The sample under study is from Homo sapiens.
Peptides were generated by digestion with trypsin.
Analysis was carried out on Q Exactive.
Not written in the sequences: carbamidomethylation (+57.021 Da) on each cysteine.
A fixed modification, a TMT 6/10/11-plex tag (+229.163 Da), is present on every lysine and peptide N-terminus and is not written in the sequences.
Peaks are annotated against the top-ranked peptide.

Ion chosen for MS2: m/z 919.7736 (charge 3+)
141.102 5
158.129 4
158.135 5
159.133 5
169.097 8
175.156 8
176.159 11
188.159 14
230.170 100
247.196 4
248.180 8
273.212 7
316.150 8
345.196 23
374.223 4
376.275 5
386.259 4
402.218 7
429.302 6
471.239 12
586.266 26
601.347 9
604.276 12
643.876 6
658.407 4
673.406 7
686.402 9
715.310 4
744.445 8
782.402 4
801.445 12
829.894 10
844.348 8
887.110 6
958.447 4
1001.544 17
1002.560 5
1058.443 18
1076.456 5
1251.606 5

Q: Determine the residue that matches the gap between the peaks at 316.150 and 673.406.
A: A residue mass of 357.258, that of lysine (K) with a TMT 6/10/11-plex tag, matches the observed gap of 357.256.

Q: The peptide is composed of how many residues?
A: Length: 20 residues.

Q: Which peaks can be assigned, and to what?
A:
* 141.102 = int(PA-CO)
* 169.097 = int(PA)
* 230.170 = cleaved tag
* 316.150 = y3
* 345.196 = b1
* 374.223 = a2
* 402.218 = b2
* 429.302 = int(KA)
* 471.239 = b3-H3PO4
* 586.266 = b4-H3PO4
* 601.347 = int(DGKA)
* 673.406 = y4
* 715.310 = b5-H3PO4
* 744.445 = y5
* 801.445 = y12^2
* 829.894 = b12-H3PO4^2
* 844.348 = b6-H3PO4
* 887.110 = p-H3PO4^3
* 958.447 = b15-H3PO4^2
* 1001.544 = y8
* 1058.443 = b8-H3PO4

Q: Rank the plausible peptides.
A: DGS(+79.97)DEEVDGKADGAEAKPAE
Posterior probability: 99%

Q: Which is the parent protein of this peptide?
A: Myosin-9 (MYH9, P35579), residues 1941 to 1960.

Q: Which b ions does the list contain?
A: b1 and b2.

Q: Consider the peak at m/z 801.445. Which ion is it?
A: The ion y12^2 accounts for m/z 801.445: the last 12 residues (GKADGAEAKPAE), charge 2+.